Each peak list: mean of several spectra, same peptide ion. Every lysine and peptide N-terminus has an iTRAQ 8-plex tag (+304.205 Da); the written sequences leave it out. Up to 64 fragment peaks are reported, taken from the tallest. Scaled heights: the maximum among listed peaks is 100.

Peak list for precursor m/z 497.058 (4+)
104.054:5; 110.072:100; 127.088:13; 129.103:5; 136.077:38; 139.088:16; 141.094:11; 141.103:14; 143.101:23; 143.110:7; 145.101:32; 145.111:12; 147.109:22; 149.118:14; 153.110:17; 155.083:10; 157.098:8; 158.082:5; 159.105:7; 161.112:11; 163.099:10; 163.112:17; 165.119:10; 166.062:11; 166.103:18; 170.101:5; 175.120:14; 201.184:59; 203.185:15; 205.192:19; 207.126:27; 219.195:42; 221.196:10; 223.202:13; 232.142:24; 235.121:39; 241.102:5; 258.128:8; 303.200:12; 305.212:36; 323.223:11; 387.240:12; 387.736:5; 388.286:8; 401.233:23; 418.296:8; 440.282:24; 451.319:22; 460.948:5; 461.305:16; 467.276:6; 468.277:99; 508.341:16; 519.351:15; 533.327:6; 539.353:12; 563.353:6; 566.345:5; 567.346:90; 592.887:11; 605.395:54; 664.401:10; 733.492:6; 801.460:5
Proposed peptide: YVPHFKPGK
Confidence in the match: 99%
Chemical formula: C74[13C]21H149N22[15N]3O20 | Calculated monoisotopic mass: 1984.2026 Da | Bonds covered: 8 of 8 | Source protein: Integration host factor subunit beta (ihfB, P0A6Y1) | Residues: 76-84 | Residues the ladder does not order: none
Peak labels:
m/z 110.072: H immonium
m/z 127.088: internal PG-CO
m/z 136.077: Y immonium
m/z 155.083: internal PG
m/z 207.126: internal PH-CO
m/z 235.121: internal PH
m/z 303.200: y_3++
m/z 305.212: intact tag
m/z 401.233: b_4++
m/z 440.282: a_1
m/z 451.319: y_1
m/z 460.948: b_6+++
m/z 468.277: b_1
m/z 508.341: y_2
m/z 519.351: y_4++
m/z 539.353: a_2
m/z 567.346: b_2
m/z 592.887: y_5++
m/z 605.395: y_3
m/z 664.401: b_3
m/z 801.460: b_4

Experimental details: Taxon: Escherichia coli. Note that fragmentation was by HCD.